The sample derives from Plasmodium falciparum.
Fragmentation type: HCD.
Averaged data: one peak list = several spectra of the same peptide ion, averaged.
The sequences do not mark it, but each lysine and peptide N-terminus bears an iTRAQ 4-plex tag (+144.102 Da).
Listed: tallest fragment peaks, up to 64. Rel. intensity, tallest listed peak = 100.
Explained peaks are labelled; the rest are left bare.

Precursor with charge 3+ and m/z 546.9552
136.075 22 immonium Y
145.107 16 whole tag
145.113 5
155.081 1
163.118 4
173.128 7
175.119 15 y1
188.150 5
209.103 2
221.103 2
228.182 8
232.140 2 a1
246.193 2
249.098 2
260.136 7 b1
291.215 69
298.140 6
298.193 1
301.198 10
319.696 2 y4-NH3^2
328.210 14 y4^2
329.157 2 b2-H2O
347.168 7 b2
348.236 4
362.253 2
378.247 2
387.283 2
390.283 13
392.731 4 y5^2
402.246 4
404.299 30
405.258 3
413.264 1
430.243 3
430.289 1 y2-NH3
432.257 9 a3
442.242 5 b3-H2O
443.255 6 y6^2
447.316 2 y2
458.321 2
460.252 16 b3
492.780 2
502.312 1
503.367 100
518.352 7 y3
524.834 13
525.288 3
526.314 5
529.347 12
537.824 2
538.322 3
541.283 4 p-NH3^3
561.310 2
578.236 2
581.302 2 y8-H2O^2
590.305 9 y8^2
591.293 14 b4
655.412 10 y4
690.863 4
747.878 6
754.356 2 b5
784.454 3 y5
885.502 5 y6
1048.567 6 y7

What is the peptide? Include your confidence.
1) DSIMYTEHAKR: firm

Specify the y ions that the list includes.
y1, y2, y3, y4, y5, y6, y7 and y8.

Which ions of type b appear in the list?
b1, b2, b3, b4 and b5.

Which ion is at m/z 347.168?
The peak at m/z 347.168 belongs to b2, i.e. the first 2 residues (DS), charge 1+.